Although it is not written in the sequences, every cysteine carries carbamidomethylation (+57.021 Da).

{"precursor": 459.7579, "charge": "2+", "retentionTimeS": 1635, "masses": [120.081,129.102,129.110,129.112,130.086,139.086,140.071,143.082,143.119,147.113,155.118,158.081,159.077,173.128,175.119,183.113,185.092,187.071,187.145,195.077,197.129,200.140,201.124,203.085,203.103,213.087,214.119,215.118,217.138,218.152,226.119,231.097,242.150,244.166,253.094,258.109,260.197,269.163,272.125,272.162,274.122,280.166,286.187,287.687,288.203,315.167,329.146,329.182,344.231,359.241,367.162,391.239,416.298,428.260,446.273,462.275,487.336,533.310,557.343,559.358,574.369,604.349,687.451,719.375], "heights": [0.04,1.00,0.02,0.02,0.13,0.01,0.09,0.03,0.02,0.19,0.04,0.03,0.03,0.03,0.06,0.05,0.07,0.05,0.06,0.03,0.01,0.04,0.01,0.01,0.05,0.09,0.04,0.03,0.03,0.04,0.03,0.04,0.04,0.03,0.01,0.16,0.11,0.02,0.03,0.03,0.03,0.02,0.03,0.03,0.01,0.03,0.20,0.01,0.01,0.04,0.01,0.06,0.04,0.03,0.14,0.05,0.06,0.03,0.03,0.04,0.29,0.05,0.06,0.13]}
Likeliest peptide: AKDAAAMLK (99%)
Precursor error: +0.9 ppm | From protein: Acetyl-coenzyme A carboxylase carboxyl transferase subunit alpha (accA, Q73Q55) | Protein positions: 228-236 | Species: Treponema denticola | Stretches of unproven order: A1-K2
Annotated peaks:
- y1-H2O, 129.10
- y1-NH3, 130.09
- y1, 147.11
- b2-NH3, 183.11
- b4-NH3²⁺, 185.09
- b2, 200.14
- int AAA, 214.12
- int DAA, 258.11
- y2, 260.20
- int AAM, 274.12
- b3, 315.17
- int DAAA, 329.15
- y3, 391.24
- y4, 462.28
- y5, 533.31
- y6, 604.35
- y7, 719.38
Likely co-fragmented peptide: ETISALRK/2 at m/z 459.27, with b2 231.10, y3 416.30, y4 487.34, y5 574.37, y6 687.45

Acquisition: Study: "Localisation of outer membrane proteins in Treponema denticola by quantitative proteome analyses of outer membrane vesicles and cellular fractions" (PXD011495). The sample under study is from Treponema denticola ATCC 35405. Sample details: strain: ATCC 35405. The digesting enzyme was trypsin. For these measurements the instrument was Q Exactive and fragmentation was done by HCD.